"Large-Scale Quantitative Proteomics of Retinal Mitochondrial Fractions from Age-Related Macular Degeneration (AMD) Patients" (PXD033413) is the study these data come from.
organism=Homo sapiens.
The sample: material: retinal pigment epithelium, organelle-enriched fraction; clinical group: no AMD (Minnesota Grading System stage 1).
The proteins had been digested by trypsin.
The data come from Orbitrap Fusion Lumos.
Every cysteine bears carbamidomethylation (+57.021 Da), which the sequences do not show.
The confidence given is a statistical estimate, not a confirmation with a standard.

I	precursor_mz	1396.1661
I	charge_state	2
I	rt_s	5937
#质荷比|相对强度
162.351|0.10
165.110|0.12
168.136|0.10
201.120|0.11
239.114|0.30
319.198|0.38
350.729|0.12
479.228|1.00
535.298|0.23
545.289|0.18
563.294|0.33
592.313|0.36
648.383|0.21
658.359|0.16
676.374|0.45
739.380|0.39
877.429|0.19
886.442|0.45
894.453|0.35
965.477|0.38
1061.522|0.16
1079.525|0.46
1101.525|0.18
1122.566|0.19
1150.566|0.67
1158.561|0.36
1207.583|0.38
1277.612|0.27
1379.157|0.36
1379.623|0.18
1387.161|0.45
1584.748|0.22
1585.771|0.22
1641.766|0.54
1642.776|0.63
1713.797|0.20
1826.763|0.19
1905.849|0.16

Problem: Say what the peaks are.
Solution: 319.198 y3 +TAK, 479.228 y4 +C, 592.313 y5 +I, 739.380 y6 +F, 886.442 y7 +F, 1158.561 y10 +GSQ, 1584.748 y14, 1641.766 y15 +G, 239.114 b2 +HT, 563.294 b6, 676.374 b7 +L, 894.453 b9 +SM, 965.477 b10 +A, 1079.525 b11 +N, 1150.566 b12 +A, 1207.583 b13 +G, 1061.522 b11-18, 535.298 a6, 648.383 a7, 1122.566 a12, 1387.161 parent-18^2, 1642.776 y15+i

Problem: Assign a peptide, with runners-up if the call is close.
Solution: HTGPGILSMANAGPNTNGSQFFICTAK
Reliability: confident, 99%